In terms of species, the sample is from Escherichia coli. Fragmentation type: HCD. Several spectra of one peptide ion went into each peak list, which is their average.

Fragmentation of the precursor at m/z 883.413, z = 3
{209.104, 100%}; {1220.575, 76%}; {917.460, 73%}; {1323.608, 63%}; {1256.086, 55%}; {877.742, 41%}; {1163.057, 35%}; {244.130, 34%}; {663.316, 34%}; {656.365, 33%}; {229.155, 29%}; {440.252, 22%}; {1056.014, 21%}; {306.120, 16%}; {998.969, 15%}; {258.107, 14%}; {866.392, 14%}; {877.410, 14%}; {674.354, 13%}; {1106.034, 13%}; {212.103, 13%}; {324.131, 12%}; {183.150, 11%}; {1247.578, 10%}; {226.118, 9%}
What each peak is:
mz,ion
674.354,y7+
917.460,y9+ +GW
1323.608,y13+
998.969,y19++
1106.034,y21++ +TL
1163.057,y22++ +N
1220.575,y23++ +D
1256.086,y24++ +A
209.104,b2+ +HA
324.131,b3+ +D
663.316,b12++
866.392,b16++
1247.578,y24-NH3++
306.120,b3-H2O+
877.410,p-H2O+++
877.742,p-NH3+++
Rank 1: HADNTLTFGPRDGYADGWAQAGTAR [90%]
Chemical formula: C114H166N36O38
Explained intensity: 76%
Bonds covered: 8 of 24
Protein match: Large ribosomal subunit protein uL6 (rplF, P0AG55)
Protein positions: 45-69